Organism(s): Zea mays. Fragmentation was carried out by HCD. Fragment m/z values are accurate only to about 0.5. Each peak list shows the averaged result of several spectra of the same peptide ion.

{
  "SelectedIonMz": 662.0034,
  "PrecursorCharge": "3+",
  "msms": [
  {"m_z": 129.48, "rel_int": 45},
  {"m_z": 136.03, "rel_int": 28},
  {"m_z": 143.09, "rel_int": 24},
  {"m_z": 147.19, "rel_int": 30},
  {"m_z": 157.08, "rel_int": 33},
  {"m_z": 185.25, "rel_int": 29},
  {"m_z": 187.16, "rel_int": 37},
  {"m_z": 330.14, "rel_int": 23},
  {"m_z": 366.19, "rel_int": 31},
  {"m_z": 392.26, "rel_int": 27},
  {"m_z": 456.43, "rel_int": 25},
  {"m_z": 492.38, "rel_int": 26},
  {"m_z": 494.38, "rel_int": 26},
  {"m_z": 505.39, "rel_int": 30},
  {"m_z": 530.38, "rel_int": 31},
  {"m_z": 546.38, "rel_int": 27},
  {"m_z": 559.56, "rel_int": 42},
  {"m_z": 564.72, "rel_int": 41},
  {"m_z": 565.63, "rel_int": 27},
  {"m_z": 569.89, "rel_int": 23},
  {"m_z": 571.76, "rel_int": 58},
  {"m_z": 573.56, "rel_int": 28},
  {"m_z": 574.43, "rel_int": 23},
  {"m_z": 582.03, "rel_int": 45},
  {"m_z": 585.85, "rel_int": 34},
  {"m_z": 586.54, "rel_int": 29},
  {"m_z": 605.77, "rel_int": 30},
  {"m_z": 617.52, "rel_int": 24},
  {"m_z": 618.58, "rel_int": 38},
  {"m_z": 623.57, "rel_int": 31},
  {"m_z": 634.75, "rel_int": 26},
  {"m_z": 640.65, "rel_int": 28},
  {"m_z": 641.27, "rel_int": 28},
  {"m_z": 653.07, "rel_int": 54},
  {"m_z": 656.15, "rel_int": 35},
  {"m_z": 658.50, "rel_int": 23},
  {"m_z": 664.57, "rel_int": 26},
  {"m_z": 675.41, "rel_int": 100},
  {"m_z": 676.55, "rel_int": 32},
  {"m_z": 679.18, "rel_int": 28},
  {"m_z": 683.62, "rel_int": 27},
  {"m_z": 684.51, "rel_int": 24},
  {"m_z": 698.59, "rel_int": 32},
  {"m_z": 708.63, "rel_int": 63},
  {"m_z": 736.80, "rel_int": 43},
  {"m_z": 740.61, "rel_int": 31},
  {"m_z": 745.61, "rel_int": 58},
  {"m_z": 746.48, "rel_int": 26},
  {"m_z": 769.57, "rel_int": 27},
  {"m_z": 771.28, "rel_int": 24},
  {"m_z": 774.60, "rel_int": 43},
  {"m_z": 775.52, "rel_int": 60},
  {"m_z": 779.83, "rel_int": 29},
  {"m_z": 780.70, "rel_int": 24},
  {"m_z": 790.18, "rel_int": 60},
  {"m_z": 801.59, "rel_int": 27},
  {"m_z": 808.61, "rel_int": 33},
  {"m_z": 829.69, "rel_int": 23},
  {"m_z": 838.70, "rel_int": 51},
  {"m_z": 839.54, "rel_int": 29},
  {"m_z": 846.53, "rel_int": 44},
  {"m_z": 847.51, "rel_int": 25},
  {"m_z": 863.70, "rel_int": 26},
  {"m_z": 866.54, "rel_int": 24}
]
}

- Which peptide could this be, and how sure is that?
  - LDHQVM(ox)FGEHVGIIGSTK | 99%

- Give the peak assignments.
  * 675.41 = y7
* 774.60 = y8
* 618.58 = y6
* 676.55 = y7 isotope
* 740.61 = b13++ or b6
* 366.19 = b3
* 147.19 = y1
* 605.77 = b10++
* 505.39 = y5
* 392.26 = y4
* 494.38 = b4
* 456.43 = y9++ or b12+++
* 658.50 = y7-NH3

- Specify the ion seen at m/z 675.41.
  What appears at m/z 675.41 is y7, namely the last 7 residues (GIIGSTK), charge 1+.